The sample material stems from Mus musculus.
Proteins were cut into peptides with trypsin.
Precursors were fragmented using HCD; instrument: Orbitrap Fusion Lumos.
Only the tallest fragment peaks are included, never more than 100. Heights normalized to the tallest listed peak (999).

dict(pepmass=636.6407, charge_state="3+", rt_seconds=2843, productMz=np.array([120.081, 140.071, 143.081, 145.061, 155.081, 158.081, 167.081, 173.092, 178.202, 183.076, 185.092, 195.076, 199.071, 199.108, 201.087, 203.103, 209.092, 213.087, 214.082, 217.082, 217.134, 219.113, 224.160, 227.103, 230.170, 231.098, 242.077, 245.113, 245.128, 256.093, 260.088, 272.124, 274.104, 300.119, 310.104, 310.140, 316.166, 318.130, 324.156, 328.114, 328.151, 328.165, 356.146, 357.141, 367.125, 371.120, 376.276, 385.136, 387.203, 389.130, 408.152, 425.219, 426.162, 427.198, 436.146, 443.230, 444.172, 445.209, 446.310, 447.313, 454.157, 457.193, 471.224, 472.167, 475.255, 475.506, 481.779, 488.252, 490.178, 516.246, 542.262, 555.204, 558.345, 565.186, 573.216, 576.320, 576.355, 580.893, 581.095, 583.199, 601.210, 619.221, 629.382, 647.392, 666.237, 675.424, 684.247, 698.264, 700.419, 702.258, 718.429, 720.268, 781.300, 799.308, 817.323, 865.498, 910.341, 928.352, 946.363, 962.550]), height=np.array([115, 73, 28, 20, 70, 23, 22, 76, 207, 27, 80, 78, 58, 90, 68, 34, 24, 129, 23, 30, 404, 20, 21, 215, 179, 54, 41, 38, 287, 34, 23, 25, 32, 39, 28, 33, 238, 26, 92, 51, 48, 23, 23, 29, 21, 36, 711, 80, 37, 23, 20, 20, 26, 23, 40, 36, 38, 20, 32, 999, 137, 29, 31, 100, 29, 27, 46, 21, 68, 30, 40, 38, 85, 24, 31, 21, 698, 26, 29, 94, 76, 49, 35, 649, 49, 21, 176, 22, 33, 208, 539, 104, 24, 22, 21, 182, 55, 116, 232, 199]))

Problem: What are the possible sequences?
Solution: ETDGSETPEPFAAEAK[TMT6plex] [very strong, 99%]

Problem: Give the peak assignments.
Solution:
mz,ion
447.313,y2
376.276,y1
576.355,y3
647.392,y4
718.429,y5
217.134,int. PF-CO
245.128,int. PF
316.166,int. PFA
946.363,b9
227.103,int. PE
702.258,b7-H2O
962.550,y7
865.498,y6
230.170,whole tag
213.087,b2-H2O
928.352,b9-H2O
120.081,Imm-F
720.268,b7
472.167,b5-H2O
324.156,int. PEP
199.108,int. TP
558.345,y3-H2O
385.136,b4-H2O
601.210,b6-H2O
173.092,int. AE-CO
201.087,int. AE
490.178,b5
199.071,int. TD-H2O
231.098,b2
328.114,b3-H2O
619.221,b6
328.151,int. ETP
481.779,y7^2
242.077,int. DGS-H2O
542.262,int. PEPFA
387.203,int. PFAA
629.382,y4-H2O
256.093,int. TDG-H2O
203.103,a2
310.140,int. ETP-H2O
700.419,y5-H2O
274.104,int. TDG
471.224,int. PEPF
516.246,int. PFAAE
217.082,int. TD
457.193,int. ETPE
143.081,int. AA
183.076,int. AE-H2O
318.130,a3
272.124,int. AAE
209.092,int. PE-H2O
260.088,int. DGS
389.130,int. DGSE
799.308,b8-H2O
224.160,y2^2
817.323,b8
145.061,int. GS
445.209,int. EPFA
219.113,int. FA

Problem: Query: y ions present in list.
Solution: y1, y2, y3, y4, y5, y6 and y7.

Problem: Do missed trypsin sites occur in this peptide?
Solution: No, none.

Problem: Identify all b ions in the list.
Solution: b2, b5, b6, b7, b8 and b9.

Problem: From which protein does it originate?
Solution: Staphylococcal nuclease domain-containing protein 1 (Snd1, Q78PY7), residues 234 to 249.